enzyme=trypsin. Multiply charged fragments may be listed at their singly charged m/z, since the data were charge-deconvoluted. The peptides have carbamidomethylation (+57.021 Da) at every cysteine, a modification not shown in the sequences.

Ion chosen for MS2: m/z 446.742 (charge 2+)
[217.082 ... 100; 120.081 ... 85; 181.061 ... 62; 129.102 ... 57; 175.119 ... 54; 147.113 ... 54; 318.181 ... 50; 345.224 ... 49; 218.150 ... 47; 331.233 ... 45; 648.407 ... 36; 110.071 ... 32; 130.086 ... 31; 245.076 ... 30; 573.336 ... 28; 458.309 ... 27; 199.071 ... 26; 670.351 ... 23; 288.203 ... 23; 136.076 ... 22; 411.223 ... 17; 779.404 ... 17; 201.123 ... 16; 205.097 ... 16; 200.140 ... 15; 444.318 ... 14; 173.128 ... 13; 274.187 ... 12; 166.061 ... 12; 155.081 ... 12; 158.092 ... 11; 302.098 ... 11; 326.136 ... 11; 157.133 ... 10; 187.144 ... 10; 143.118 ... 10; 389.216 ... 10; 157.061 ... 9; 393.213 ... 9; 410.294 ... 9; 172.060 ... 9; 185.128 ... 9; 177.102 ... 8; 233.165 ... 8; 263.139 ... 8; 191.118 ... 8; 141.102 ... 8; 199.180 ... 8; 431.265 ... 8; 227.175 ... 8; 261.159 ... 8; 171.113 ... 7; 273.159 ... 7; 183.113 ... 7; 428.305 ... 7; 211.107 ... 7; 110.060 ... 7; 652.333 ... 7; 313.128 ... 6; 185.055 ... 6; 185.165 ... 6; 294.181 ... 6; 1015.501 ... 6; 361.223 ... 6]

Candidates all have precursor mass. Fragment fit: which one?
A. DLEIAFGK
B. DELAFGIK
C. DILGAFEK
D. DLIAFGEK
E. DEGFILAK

Option: E; peptide: DEGFILAK. Matches among the b and y ions: 1 for A, 3 for B, 1 for C, 1 for D and 7 for E.

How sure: 99%
Peak assignments: 217.082 = a2, 120.081 = imm. F, 129.102 = y1-18, 147.113 = y1, 318.181 = int(GFI), 218.150 = y2, 331.233 = y3, 648.407 = y6, 130.086 = y1-17, 245.076 = b2, 201.123 = y2-17, 200.140 = y2-18, 444.318 = y4, 302.098 = b3, 431.265 = int(GFIL)